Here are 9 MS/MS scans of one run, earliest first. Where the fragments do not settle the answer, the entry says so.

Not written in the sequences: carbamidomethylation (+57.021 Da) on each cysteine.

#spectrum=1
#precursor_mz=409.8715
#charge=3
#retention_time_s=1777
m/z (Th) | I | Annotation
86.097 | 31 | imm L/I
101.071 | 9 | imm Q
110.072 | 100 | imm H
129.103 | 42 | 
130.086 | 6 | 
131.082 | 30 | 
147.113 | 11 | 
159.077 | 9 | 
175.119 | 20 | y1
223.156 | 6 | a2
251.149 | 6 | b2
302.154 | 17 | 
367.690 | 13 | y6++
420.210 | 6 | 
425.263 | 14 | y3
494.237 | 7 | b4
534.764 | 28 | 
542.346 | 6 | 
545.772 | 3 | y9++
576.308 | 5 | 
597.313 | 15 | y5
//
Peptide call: HLQDHGDHLR
Certainty: 99%
Could also be: nothing close

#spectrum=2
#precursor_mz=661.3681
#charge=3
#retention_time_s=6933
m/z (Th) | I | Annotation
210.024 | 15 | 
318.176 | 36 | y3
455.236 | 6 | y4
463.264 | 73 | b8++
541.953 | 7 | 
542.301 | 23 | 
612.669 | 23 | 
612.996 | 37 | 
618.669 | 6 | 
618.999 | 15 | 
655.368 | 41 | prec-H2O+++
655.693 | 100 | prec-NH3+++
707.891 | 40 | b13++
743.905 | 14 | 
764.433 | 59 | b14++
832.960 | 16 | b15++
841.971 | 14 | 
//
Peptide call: RLVRVEGDVVGAYLHGNK
Certainty: 60%
Could also be: nothing close

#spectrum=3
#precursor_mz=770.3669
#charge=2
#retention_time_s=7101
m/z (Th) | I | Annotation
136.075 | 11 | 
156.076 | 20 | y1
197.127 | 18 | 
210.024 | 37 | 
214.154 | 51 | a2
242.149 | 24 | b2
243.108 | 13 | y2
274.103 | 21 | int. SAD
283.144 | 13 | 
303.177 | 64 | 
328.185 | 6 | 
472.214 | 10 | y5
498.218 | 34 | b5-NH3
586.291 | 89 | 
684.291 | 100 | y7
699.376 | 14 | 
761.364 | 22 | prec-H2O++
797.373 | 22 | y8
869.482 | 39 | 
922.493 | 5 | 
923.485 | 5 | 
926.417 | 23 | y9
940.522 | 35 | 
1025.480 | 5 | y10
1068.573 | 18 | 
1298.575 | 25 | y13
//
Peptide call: QLSADVELPDSAASH
Certainty: 99%
Could also be: nothing close
Likely co-fragmented peptide: VLDAAQAVAIPADQR (2+, m/z 769.42): y2 303.177, b3 328.185, y5 586.291, y6 699.376, y8 869.482, y9 940.522, y10 1068.573

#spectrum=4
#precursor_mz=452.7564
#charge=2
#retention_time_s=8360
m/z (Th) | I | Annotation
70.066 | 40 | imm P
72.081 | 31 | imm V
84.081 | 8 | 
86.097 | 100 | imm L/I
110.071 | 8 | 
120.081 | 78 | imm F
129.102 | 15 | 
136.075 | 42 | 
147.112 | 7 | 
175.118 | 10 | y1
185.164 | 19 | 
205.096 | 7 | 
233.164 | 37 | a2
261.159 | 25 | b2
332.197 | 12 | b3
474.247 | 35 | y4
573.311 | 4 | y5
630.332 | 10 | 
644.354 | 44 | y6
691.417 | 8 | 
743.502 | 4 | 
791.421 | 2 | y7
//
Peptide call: LFAVPAMR
Certainty: 99%
Could also be: nothing close

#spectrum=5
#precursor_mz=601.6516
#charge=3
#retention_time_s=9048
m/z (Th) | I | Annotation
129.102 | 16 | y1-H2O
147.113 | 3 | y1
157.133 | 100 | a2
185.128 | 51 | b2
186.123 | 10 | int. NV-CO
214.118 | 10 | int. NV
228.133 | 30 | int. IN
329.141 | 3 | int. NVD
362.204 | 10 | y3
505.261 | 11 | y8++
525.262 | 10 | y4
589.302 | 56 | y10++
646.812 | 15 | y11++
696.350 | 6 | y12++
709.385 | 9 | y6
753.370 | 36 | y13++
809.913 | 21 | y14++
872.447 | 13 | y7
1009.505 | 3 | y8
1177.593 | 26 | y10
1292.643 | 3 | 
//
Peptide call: AIINVDPAHYAIYSQK
Certainty: 99%
Could also be: nothing close

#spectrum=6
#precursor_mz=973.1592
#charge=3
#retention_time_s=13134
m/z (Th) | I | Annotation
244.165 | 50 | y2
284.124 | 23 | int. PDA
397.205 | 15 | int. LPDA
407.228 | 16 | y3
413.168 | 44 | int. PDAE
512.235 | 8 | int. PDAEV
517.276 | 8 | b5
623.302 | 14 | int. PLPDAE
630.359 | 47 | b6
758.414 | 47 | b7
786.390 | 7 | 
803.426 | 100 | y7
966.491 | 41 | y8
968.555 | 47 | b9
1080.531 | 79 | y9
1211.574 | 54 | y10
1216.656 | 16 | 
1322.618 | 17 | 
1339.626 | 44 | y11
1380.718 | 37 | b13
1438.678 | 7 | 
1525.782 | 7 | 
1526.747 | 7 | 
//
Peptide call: FGLQAIQPLPDAEVVQMNYPVEAYPK
Certainty: 99%
Could also be: nothing close

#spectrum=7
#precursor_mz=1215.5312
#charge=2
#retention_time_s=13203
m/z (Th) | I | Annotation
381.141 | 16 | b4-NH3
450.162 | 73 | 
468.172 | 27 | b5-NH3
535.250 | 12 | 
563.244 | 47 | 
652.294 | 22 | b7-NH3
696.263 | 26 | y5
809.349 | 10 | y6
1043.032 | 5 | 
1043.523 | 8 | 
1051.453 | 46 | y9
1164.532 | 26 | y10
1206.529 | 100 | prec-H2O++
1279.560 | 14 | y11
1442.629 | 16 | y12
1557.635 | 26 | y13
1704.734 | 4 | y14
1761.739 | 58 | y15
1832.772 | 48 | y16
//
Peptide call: QPDGSIAGFDYDIGNALCEEMK
Certainty: 90%
Could also be: nothing close

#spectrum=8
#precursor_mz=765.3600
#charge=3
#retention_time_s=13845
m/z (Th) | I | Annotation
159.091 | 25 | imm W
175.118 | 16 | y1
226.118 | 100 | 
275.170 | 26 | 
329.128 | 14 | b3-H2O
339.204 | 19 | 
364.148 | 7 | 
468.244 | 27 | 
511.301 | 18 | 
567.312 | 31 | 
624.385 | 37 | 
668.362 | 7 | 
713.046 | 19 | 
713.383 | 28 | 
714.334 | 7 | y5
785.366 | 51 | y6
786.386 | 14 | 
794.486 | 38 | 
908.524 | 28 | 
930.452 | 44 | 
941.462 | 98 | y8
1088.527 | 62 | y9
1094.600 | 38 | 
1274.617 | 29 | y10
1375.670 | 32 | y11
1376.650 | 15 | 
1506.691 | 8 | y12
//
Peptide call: MSQAGAQLMTWFGVACELHR selected as M+1
Certainty: 80%
Could also be: M(+15.99)EAAGAQLMTWFGVACELHR (confidence 10%)
Another sequence also explains some of the peaks.

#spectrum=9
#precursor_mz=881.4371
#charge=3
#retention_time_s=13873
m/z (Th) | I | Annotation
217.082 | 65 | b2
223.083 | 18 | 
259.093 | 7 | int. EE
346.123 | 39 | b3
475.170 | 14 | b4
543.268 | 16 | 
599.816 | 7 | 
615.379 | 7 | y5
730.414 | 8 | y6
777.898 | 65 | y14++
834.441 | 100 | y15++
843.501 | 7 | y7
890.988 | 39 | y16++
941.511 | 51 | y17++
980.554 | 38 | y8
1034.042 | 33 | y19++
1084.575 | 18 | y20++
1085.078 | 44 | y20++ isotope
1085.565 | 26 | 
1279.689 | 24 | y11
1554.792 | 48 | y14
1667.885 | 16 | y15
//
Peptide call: TDEETGQTIISGMGELHLDILVDR
Certainty: 50%
Could also be: TDEETGQTIISGMGELHLDIIVDR (confidence 50%)
Leucine and isoleucine cannot be told apart here.

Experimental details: The sample material stems from Pseudomonas putida KT2440. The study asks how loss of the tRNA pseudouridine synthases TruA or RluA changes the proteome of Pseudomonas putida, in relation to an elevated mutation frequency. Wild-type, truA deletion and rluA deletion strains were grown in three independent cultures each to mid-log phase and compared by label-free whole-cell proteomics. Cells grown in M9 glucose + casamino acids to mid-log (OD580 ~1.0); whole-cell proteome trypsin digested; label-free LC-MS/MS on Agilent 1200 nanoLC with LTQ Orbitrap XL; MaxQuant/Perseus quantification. Recorded for this sample: strain: PaW85 (KT2440 isogenic); material: whole cells; genotype: rluA deletion; medium: M9 glucose + casamino acids; time: mid-log phase. Digestion: trypsin. Which instrument? LTQ Orbitrap XL.